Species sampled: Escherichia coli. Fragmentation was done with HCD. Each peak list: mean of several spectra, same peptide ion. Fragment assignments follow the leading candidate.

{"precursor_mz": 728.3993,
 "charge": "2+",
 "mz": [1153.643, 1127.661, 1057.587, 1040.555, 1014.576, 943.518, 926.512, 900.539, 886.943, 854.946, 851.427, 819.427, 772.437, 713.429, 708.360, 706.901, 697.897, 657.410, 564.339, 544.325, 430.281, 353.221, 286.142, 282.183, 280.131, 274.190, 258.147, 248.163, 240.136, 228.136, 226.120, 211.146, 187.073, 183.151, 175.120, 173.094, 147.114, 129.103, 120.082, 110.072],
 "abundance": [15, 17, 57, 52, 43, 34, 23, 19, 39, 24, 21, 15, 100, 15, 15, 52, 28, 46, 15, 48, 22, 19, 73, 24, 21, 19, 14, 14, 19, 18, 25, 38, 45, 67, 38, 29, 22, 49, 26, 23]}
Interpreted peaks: 175.120 -> y_1; 274.190 -> y_2; 430.281 -> y_4; 544.325 -> y_5; 657.410 -> y_6; 772.437 -> y_7; 1057.587 -> y_9; 187.073 -> b_2; 286.142 -> b_3; 926.512 -> y_8-NH3; 1040.555 -> y_9-NH3; 1153.643 -> y_10-NH3; 258.147 -> a_3; 228.136 -> int IN
Sequence: EGVINK(carb)DINGVVR (very high)
PTMs: carbamylation on K6
Cleavages seen: 9 of 12
From protein: Ferrienterobactin receptor (fepA, P05825)
Protein positions: 248-260
Organism: Escherichia coli
Residues the ladder does not order: E1-G2, N5-K6, G10-V11